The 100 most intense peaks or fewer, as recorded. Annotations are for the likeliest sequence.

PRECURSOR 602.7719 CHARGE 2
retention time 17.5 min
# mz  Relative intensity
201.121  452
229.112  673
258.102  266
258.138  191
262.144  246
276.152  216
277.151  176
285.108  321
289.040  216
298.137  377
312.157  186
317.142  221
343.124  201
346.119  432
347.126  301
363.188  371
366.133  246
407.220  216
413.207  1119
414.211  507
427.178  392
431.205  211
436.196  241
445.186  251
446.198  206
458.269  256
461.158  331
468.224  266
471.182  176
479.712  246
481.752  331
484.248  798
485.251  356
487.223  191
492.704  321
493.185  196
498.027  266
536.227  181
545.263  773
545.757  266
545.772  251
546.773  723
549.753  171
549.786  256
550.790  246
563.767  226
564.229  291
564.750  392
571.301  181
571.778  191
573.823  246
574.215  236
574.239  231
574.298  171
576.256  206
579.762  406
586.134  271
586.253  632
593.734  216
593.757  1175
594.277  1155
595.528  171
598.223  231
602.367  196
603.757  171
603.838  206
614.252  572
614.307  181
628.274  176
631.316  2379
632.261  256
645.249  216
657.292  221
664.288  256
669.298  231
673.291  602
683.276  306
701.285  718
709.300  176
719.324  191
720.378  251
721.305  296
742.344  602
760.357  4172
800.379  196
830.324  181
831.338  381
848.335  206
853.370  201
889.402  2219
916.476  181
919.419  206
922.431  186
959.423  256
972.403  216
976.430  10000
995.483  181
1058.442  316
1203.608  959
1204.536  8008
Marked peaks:
- 276.152: y2
- 413.207: y3
- 484.248: y4
- 631.316: y5
- 760.357: y6
- 889.402: y7
- 976.430: y8
- 545.263: y9++
- 445.186: b4
- 574.239: b5
- 721.305: b6
- 1058.442: b9
- 742.344: y6-H2O
- 436.196: y7-H2O++
- 959.423: y8-NH3
- 479.712: y8-H2O++
- 298.137: b3-H2O
- 427.178: b4-H2O
- 201.121: a2
- 593.757: p-H2O++
- 1204.536: p
- 346.119: internal SEE
- 414.211: y3 isotope
- 485.251: y4 isotope
What it could be:
  DISEEFAHEK | 0.99
Modified residues: none
Monoisotopic mass: 1203.5408 Da
Precursor error: -9.6 ppm
Neutral mass: 1203.529 Da
Specificity: one end was not made by the enzyme
Residues whose order the peaks leave open: none

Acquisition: The sample was digested using trypsin.